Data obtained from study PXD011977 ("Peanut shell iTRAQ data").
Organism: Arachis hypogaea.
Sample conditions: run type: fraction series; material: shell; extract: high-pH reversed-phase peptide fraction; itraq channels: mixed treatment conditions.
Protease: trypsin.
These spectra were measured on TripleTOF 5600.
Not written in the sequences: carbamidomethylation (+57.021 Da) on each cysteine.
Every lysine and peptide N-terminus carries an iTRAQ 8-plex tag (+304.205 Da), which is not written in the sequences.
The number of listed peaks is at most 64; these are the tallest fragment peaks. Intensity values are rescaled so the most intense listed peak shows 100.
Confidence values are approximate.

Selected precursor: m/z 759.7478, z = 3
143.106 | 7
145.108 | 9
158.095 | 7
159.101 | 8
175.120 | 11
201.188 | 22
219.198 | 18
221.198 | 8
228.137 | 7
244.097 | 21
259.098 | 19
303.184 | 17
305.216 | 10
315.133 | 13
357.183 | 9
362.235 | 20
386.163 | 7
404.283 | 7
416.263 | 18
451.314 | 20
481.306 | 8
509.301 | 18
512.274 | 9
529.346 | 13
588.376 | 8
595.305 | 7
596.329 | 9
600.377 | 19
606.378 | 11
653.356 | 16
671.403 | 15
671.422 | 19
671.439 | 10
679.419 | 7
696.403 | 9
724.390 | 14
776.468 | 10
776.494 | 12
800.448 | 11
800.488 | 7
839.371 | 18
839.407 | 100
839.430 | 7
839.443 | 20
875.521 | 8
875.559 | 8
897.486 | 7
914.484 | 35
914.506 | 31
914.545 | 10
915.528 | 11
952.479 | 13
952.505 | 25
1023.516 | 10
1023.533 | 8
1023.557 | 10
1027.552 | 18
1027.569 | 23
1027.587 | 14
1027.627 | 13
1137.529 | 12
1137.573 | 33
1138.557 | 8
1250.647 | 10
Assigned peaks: {"175.120": "y1", "416.263": "y4", "529.346": "y5", "600.377": "y6", "671.422": "y7", "800.448": "y8", "914.506": "y9", "1027.587": "y10", "362.235": "b1", "509.301": "b2", "596.329": "b3", "653.356": "b4", "724.390": "b5", "839.430": "b6", "952.505": "b7", "1023.533": "b8", "1137.573": "b9", "1250.647": "b10", "158.095": "y1-NH3", "897.486": "y9-NH3", "481.306": "a2", "386.163": "internal NEAA"}
Rank 1: GFSGADLANLLNEAAILAGR
Match probability: 0.99
Alternative assignments: n/a
Modifications: only the fixed ones; Precursor error: -9.5 ppm; Share of listed intensity explained: 35%; Cleavages seen: 17 of 19; Observed mass: 2276.222 Da; Peptide ends: one end was not made by the enzyme